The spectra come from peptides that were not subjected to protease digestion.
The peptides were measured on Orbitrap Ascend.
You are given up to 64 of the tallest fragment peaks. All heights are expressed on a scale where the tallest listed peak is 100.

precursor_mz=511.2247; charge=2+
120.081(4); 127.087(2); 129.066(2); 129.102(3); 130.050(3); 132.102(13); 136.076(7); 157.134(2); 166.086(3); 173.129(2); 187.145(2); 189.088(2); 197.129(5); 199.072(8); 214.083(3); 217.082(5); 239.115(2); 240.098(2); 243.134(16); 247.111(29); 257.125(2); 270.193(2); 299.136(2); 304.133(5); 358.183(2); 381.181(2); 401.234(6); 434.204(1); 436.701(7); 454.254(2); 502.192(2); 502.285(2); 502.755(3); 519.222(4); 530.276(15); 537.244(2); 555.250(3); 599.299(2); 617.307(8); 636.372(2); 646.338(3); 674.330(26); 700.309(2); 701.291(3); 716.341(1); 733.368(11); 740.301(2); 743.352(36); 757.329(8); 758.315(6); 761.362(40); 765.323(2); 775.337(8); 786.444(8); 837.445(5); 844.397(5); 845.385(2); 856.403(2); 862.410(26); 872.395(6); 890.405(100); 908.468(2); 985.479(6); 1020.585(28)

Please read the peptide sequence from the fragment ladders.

Precursor m/z 511.2247, charge 2+, neutral mass 1020.435 Da.

The y ions, taken from the C-terminus, build up from water plus a proton (19.018):
y2 247.111: +228.093 = a gap that may be D + L/I, or E + V, or M + P, or N + N (this step gives no order)
y3 304.133: +57.022 = G
y(n) 765.323: +461.190 = a gap, left open
What is left from the last y ion to MH+: 256.12 = possibly Q + Q

From a start of one proton (1.007), the b ions read from the N-terminal end:
b2 257.125: +256.118 = possibly Q + Q
b(n) 555.250: +298.125 = a gap, left open
b(n) 775.337: +220.087 = a gap that may be G + Y (this step gives no order)
b(n) 872.395: +97.058 = P
From the last b ion to the whole peptide (MH+, less water): 131.04 = M

From b 555.250, y 304.133 and the neutral mass: 163.07 = Y

Partial sequence: [gap 256.118][gap 298.125]YGPM.

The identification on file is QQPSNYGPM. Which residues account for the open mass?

256.118 = QQ (calculated 256.117)
298.125 = PSN (calculated 298.128)
Total: 1020.433 Da calculated, 1020.435 Da from the precursor.

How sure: 99%
Assigned peaks:
Imm-Y 136.076
b2-H2O 239.115
b2-NH3 240.098
y2 247.111
b2 257.125
y3 304.133
b5-H2O 537.244
b5 555.250
b6-H2O 700.309
b6-NH3 701.291
b7-H2O 757.329
b7-NH3 758.315
y7 765.323
b7 775.337
a8 844.397
b8 872.395
Further peaks fit a co-eluting peptide: RIMESGSEL, charge 2, m/z 511.25; its peaks: y1 132.102, b2 270.193, b3 401.234, b4 530.276, b5 617.307, b6 674.330, b7 761.362, b8 890.405